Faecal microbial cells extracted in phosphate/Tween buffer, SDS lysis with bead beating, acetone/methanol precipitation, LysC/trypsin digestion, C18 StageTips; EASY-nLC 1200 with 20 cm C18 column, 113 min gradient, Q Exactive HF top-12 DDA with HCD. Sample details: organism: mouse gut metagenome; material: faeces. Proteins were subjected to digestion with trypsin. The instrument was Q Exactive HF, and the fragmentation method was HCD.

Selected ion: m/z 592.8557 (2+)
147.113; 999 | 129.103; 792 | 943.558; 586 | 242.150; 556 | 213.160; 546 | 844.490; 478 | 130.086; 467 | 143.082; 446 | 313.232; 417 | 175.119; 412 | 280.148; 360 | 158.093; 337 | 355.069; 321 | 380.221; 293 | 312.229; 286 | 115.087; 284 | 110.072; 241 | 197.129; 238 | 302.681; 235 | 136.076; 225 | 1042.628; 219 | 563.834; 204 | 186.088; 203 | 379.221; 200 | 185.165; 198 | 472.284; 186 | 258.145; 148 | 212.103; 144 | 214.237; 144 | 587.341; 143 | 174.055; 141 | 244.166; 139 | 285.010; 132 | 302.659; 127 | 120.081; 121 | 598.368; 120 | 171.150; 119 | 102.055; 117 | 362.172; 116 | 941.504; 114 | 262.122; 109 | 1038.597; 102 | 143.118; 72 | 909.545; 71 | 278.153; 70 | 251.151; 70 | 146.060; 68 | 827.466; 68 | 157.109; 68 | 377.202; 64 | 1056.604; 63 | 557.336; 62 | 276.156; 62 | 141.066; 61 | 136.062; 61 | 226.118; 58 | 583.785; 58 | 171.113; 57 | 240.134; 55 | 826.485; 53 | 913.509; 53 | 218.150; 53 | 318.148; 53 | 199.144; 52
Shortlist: {"AAVVTRPLTEK": 0.99}
Mods: none; Molecular formula: C52H93N15O16; Error: +3.7 ppm; Bonds covered: 8 of 10; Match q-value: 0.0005; Measured neutral mass: 1183.697 Da; Order not fixed by the main ion series: T5-R6, P7-L8
What each peak is: imm E 102.055, a2 115.087, y1-H2O 129.103, y1-NH3 130.086, b2 143.082, y1 147.113, b3 242.150, y2-H2O 258.145, y2 276.156, y3 377.202, y8++ 472.284, y10++ 557.336, y5 587.341, b6 598.368, y7-H2O 826.485, y7-NH3 827.466, y7 844.490, b9 909.545, y8 943.558, b10 1038.597, y9 1042.628